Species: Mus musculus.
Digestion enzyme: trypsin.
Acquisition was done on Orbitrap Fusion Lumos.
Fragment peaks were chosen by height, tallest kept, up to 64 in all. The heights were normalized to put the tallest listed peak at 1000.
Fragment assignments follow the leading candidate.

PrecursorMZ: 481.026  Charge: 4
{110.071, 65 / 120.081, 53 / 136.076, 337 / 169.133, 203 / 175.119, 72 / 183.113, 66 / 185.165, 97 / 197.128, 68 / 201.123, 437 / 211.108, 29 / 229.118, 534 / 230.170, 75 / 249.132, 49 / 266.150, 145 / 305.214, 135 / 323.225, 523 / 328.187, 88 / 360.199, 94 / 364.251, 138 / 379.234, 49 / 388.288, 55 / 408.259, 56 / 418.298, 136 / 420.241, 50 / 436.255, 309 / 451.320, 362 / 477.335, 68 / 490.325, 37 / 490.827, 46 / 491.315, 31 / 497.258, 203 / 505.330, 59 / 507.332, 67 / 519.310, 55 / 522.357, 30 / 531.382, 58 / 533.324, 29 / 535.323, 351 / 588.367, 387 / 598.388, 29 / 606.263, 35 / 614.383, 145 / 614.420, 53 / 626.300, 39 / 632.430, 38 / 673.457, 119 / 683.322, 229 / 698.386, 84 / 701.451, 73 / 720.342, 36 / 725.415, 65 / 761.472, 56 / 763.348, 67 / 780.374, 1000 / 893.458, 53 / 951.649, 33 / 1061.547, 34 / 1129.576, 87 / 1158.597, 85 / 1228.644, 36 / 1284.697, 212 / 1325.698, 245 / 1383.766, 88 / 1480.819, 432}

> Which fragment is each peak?
110.071 is Imm-H, 175.119 is y1, 249.132 is y4++, 305.214 is whole tag, 360.199 is y3, 497.258 is y4, 505.330 is a2, 533.324 is b2, 606.263 is PGEHGQ internal, 614.383 is b3-H2O, 626.300 is y5, 683.322 is y6, 763.348 is y7-NH3, 780.374 is y7, 893.458 is y8, 1061.547 is y10-H2O, 1158.597 is y11-H2O

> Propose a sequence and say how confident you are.
#1 [+304.2071]-VEVLPVSLPGEHGQR (almost certain, 99%)